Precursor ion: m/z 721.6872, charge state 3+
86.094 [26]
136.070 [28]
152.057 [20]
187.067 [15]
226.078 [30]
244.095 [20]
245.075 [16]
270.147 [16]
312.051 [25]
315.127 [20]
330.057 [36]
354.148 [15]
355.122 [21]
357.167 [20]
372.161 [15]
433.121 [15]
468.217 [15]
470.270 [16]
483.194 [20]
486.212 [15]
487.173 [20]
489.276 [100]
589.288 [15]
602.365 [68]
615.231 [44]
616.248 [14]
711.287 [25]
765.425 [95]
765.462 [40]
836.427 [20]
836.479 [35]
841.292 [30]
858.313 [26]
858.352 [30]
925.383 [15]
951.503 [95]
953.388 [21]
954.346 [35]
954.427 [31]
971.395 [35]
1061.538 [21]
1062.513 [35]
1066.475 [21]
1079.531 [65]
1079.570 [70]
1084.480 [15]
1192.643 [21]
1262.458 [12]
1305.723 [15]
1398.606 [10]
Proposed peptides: {"GGEQNEDQLLQDAYLNSLR": "almost certain, 99%"}
PTMs: none
Mass error: +7.3 ppm
Intensity explained: 61%
Cleavages seen: 10 of 18
Order not fixed by the main ion series: G1-E3, Q4-E6, D7-Q8, N16-R19
Matched peaks: 86.094: imm. L/I, 226.078: b3-H2O, 244.095: b3, 245.075: internal ED, 315.127: internal GEQ, 354.148: b4-H2O, 355.122: b4-NH3, 489.276: y4, 602.365: y5, 615.231: b6, 765.425: y6, 836.479: y7, 841.292: b8-NH3, 858.313: b8, 951.503: y8, 953.388: b9-H2O, 971.395: b9, 1061.538: y9-H2O, 1062.513: y9-NH3, 1066.475: b10-H2O, 1079.531: y9, 1084.480: b10, 1192.643: y10, 1305.723: y11, 1398.606: b13

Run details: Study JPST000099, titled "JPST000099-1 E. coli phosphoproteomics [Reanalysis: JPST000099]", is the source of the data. Biological source: Escherichia coli. Proteins were proteolysed with trypsin. Measured on TripleTOF 5600.